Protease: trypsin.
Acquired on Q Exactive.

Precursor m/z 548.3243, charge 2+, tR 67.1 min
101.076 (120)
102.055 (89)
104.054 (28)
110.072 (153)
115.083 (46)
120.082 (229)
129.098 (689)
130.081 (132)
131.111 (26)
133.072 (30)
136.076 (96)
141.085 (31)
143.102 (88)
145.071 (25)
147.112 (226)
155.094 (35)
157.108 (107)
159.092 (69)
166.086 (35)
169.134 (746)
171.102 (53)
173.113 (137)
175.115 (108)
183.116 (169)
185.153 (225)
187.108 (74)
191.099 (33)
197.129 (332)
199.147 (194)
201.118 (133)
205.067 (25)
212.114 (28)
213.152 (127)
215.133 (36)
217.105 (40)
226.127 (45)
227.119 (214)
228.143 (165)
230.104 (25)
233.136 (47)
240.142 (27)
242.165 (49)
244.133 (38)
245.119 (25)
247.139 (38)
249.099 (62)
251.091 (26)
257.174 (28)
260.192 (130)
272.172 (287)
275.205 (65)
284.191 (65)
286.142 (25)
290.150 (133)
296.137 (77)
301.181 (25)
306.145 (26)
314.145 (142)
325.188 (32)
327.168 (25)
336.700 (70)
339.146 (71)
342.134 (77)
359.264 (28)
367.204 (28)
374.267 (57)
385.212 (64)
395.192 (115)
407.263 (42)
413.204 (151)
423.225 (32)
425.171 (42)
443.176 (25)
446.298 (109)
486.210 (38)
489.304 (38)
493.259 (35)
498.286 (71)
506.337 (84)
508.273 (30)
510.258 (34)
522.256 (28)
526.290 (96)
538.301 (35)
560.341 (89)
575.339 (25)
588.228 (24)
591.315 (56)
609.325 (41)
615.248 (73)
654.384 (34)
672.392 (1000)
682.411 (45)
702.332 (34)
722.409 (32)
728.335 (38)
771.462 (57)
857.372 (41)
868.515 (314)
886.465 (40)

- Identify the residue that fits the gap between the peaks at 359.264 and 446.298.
  The gap comes to 87.034. The residue that fits is serine (S), residue mass 87.032.

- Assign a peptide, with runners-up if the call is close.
  GAVPVPESVLK 99%

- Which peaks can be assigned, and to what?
  102.055 -> Imm-E, 147.112 -> y1, 325.188 -> b4, 336.700 -> y6++, 359.264 -> y3, 413.204 -> internal VPES, 423.225 -> internal PVPE, 446.298 -> y4, 510.258 -> internal PVPES, 526.290 -> internal PESVL, 575.339 -> y5, 609.325 -> internal PVPESV, 654.384 -> y6-H2O, 672.392 -> y6, 771.462 -> y7, 868.515 -> y8